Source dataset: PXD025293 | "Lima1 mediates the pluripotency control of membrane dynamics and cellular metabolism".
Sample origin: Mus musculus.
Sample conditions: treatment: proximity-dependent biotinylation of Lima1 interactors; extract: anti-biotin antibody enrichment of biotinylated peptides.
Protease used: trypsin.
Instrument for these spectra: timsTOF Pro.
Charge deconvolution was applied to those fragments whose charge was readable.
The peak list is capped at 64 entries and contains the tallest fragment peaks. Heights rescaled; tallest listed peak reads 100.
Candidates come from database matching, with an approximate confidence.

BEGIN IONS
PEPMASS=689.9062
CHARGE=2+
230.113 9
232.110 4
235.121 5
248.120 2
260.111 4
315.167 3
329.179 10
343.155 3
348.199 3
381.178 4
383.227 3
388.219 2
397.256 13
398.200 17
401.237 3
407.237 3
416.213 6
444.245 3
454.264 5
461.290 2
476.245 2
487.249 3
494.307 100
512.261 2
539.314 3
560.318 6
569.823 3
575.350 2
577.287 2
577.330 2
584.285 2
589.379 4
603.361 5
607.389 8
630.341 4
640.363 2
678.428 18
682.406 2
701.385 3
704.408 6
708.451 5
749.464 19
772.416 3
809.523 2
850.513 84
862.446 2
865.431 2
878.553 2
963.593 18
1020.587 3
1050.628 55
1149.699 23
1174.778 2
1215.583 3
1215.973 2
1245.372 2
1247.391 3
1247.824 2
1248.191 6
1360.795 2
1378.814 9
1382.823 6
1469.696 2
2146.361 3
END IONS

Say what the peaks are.
b2 230.113
int QVS 315.167
b3 329.179
int IPH 348.199
a4 388.219
y3 397.256
b4-18 398.200
int VSIT 401.237
b4 416.213
y4 494.307
b11^2 560.318
y11^2 575.350
y5 607.389
b6 630.341
y6 678.428
b7 701.385
y7 749.464
b8 772.416
y8 850.513
y9 963.593
y10 1050.628
y11 1149.699

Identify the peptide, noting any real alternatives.
TQVSITAAIPHLK 0.99

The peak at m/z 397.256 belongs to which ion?
m/z 397.256: y3, the last 3 residues (HLK), charge 1+.

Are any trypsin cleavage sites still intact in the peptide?
Zero missed sites.